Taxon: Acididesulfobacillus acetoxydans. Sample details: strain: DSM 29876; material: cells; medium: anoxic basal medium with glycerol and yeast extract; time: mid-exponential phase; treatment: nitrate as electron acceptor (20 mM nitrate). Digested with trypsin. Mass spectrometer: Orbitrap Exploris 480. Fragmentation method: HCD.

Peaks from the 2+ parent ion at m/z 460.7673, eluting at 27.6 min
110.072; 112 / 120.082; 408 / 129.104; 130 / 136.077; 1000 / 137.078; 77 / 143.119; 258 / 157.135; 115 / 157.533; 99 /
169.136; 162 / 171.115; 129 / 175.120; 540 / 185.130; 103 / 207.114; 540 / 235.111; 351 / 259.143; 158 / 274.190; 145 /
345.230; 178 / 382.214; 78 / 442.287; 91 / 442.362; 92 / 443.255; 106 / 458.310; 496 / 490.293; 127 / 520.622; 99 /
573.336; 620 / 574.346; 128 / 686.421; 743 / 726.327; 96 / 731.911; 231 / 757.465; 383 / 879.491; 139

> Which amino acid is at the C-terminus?
R (arginine).

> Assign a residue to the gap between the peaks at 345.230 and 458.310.
The observed gap, 113.080, agrees with the residue mass of leucine or isoleucine (L/I), 113.084.

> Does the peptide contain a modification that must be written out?
No modification to report.

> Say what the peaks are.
{"136.077": "Y immonium", "137.078": "Y immonium+i", "143.119": "internal LG-28", "157.135": "internal AL-28", "171.115": "internal LG", "175.120": "y1", "185.130": "internal AL", "207.114": "a2", "235.111": "b2", "345.230": "y3", "458.310": "y4", "573.336": "y5", "686.421": "y6", "757.465": "y7"}

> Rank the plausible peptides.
{"YALDLGLR": "secure"}

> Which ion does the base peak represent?
m/z 136.077 is labelled Y immonium, which refers to the immonium ion of tyrosine.

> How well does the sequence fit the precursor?
Against the calculated m/z of 460.7636, the error is +8.0 ppm.